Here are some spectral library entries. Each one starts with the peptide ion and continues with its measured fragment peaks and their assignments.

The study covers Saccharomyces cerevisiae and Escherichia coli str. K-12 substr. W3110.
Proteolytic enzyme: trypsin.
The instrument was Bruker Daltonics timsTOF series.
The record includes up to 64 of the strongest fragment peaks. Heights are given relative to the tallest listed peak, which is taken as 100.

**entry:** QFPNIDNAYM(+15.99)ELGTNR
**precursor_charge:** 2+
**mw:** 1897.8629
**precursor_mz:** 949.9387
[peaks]
(387.193; 4.7);(422.163; 4.0)
(447.237; 14.3) "y4";(487.227; 4.3) "b4"
(500.305; 3.8);(527.288; 9.5)
(537.230; 5.3);(554.244; 4.8)
(555.296; 7.1);(560.320; 6.1) "y5"
(600.315; 4.7) "b5";(601.299; 4.0)
(608.240; 4.1);(640.767; 3.8)
(648.288; 4.2);(654.269; 3.8)
(688.294; 4.2);(689.357; 6.0) "y6"
(698.331; 7.9);(701.323; 4.5)
(707.308; 3.8);(736.274; 3.8)
(736.806; 4.0);(763.863; 6.8) "y13^2+"
(769.801; 5.7);(770.364; 4.1)
(780.375; 5.9);(781.365; 7.0)
(784.308; 3.9);(800.413; 3.8)
(804.371; 6.8);(836.404; 7.4) "y7"
(854.893; 4.1);(870.370; 5.1)
(876.419; 11.7);(879.888; 4.9)
(886.894; 5.5);(886.918; 3.9)
(897.385; 8.9);(899.935; 5.3)
(900.406; 7.3) "b8";(901.885; 4.7)
(918.433; 5.0);(918.896; 4.1)
(933.409; 4.3);(939.434; 4.4)
(940.872; 6.2);(941.933; 20.7)
(942.900; 3.9);(944.803; 5.9)
(1015.990; 4.4);(1025.440; 4.2)
(1039.526; 4.4);(1096.489; 12.8)
(1185.595; 6.5);(1301.587; 9.5)
(1623.740; 100.0) "y14";(1636.682; 7.8)
(1863.871; 9.6);(1880.878; 46.0)
(1897.734; 18.3);(1897.957; 18.8)
(1901.849; 61.5);(1901.976; 18.1)
END
Confidence: probable, 95%